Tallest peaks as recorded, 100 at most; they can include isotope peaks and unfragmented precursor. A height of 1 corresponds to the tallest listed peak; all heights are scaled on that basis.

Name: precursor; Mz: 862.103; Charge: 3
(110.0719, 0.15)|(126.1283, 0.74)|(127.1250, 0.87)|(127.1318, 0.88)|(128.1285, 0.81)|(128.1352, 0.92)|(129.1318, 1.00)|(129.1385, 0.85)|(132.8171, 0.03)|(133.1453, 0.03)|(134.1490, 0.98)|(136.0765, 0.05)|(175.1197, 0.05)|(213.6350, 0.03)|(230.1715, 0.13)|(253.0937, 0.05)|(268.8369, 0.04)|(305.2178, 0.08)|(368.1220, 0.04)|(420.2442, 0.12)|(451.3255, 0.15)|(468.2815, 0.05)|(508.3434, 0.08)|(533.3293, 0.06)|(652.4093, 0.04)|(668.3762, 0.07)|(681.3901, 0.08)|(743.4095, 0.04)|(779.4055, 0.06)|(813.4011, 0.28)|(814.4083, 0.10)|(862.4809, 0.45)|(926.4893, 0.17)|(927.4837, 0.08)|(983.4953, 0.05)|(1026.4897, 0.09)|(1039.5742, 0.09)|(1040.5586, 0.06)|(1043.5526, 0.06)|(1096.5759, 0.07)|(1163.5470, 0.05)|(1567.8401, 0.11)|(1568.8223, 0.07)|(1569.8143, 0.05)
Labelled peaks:
y1: 451.3255
y2: 508.3434
y3: 668.3762
y6: 1026.4897
y7: 1163.5470
b1: 468.2815
b4: 813.4011
b5: 926.4893
b6: 1039.5742
b7: 1096.5759
y4-NH3: 779.4055
int DH: 253.0937
int DHD: 368.1220
Imm-H: 110.0719
Imm-Y: 136.0765
tag ion: 305.2178
tag reporter: 126.1283
tag reporter: 127.1250
tag reporter: 127.1318
tag reporter: 128.1285
tag reporter: 128.1352
tag reporter: 129.1318
tag reporter: 129.1385
tag reporter: 133.1453
tag reporter: 134.1490
b4 isotope: 814.4083
Match: [+304.2071]-YSEEILGPLDHDDQC[+57.0215]GK[+304.2071], 99%
Mods: a TMTpro tag on the N-terminus, carbamidomethylation on C15 and a TMTpro tag on K17 | Chemical formula: C99[13C]14H176N24[15N]4O38S | Backbone bonds with an ion: 10 of 16 | Protein's organism: Mus musculus | Observed mass: 2583.287 Da | Residues whose order the peaks leave open: S2-E4, P8-D10, D12-Q14

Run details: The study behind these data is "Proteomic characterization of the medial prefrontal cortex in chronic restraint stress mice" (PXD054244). The sample was taken from Mus musculus. The sample: material: medial prefrontal cortex. Protease: trypsin. Source instrument: Orbitrap Fusion Lumos.